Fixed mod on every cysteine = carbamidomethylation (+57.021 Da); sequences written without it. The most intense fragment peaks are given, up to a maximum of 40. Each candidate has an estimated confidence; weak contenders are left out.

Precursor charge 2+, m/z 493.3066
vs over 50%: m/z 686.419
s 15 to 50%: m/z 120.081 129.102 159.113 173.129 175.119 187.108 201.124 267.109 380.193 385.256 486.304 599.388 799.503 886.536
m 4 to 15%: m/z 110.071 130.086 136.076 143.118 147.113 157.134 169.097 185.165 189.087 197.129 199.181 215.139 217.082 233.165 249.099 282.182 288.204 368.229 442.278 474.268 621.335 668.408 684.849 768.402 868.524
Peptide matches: {"VSLSLTPLR": "99%"}
Modified residues: none
Formula: C44H80N12O13
Precursor error: +1.9 ppm
Matched intensity: 65%
Cleavage: one end was not made by the enzyme
Residues the ladder does not order: none
Interpreted peaks:
mz,ion
175.119,y1
288.204,y2
385.256,y3
486.304,y4
599.388,y5
686.419,y6
799.503,y7
886.536,y8
187.108,b2
368.229,y3-NH3
668.408,y6-H2O
868.524,y8-H2O
169.097,b2-H2O
282.182,b3-H2O
159.113,a2
173.129,int. SL-CO
197.129,int. LT-H2O
201.124,int. SL
215.139,int. LT

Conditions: Digested with trypsin. The spectra come from Orbitrap Exploris 480, and fragmentation was by HCD.